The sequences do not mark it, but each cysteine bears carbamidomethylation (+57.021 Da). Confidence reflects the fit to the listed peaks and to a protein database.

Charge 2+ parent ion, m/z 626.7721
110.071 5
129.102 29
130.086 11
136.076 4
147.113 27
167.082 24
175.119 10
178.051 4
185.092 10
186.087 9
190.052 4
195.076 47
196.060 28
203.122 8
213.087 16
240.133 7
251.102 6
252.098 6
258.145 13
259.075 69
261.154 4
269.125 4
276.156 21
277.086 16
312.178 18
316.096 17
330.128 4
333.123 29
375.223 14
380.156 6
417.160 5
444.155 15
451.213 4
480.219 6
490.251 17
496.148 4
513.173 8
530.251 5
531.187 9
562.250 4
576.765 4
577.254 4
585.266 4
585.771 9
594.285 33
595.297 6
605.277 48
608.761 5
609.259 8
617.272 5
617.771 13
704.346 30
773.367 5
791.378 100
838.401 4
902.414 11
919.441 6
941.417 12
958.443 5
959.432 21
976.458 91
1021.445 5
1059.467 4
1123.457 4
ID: EM(ox)GQSVDDVEK
Match probability: 99%
Modified residues: oxidation on M2
Formula: C49H81N13O23S
Calculated monoisotopic mass: 1251.5289 Da
Precursor error: +0.6 ppm
Backbone bonds with an ion: 10 of 10
Residues the ladder does not order: none
Marked peaks: 147.113 -> y1 +K; 276.156 -> y2 +E; 375.223 -> y3 +V; 490.251 -> y4 +D; 605.277 -> y5 +D; 704.346 -> y6 +V; 791.378 -> y7 +S; 919.441 -> y8 +Q; 976.458 -> y9 +G; 562.250 -> y10^2+ +M(ox); 277.086 -> b2 +EM(ox); 129.102 -> y1-18; 130.086 -> y1-17; 258.145 -> y2-18; 773.367 -> y7-18; 902.414 -> y8-17; 451.213 -> y8-18^2+; 958.443 -> y9-18; 959.432 -> y9-17; 480.219 -> y9-17^2+; 530.251 -> y10-64^2+; 213.087 -> b2-64; 259.075 -> b2-18; 316.096 -> b3-18; 444.155 -> b4-18; 531.187 -> b5-18; 617.771 -> prec-18^2+; 186.087 -> internal-GQ; 330.128 -> internal-VDD; 333.123 -> internal-M(ox)GQ; 417.160 -> internal-SVDD

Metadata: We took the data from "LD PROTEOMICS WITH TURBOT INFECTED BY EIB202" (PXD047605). Derived from Scophthalmus maximus. Enzyme: trypsin. MS instrument: Q Exactive HF | fragmentation: HCD.